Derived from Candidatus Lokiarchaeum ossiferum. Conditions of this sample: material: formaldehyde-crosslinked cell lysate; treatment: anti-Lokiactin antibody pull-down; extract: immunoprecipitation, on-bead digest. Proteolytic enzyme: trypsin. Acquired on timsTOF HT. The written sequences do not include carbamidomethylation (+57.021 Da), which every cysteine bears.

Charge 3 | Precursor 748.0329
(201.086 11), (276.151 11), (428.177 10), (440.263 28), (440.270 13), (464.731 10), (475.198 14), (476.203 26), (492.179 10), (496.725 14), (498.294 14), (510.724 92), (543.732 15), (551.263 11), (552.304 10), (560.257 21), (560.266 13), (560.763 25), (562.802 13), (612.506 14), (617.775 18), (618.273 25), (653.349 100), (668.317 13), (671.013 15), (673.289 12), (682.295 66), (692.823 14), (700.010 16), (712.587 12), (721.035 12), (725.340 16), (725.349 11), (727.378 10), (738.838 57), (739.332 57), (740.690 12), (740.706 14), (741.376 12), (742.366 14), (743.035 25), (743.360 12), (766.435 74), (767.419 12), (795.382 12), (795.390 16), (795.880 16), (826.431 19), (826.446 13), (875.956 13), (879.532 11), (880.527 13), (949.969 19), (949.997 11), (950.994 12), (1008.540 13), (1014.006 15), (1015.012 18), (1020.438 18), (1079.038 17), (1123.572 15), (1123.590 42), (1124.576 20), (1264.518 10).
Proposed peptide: SGAEM[+15.9949]VSRDAVDELITYLEK (secure, 99%)
PTMs: oxidation on M5
Elemental formula: C95H156N24O36S
Precursor mass error: -2.9 ppm
Bond coverage: 12 of 19
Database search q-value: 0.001
Precursor neutral mass: 2241.077 Da
Stretches of unproven order: S1-A3, E4-M5, S7-D9, Y17-L18, E19-K20
Ion assignments: {"internal AE": 201.086, "y2": 276.151, "b5-CH4SO": 428.177, "y7²⁺": 440.263, "b9²⁺": 475.198, "b5": 492.179, "b10²⁺": 510.724, "b11-H2O²⁺": 551.263, "y4": 552.304, "b11²⁺": 560.257, "b11²⁺ 13C": 560.763, "b12²⁺": 617.775, "b12²⁺ 13C": 618.273, "y5": 653.349, "b13-H2O²⁺": 673.289, "b13²⁺": 682.295, "b14²⁺": 738.838, "prec-NH3³⁺": 742.366, "y6": 766.435, "b15²⁺": 795.382, "b15²⁺ 13C": 795.880, "y14²⁺": 826.431, "y15²⁺": 875.956, "y7": 879.532, "y17²⁺": 1014.006, "b10": 1020.438, "y9": 1123.590}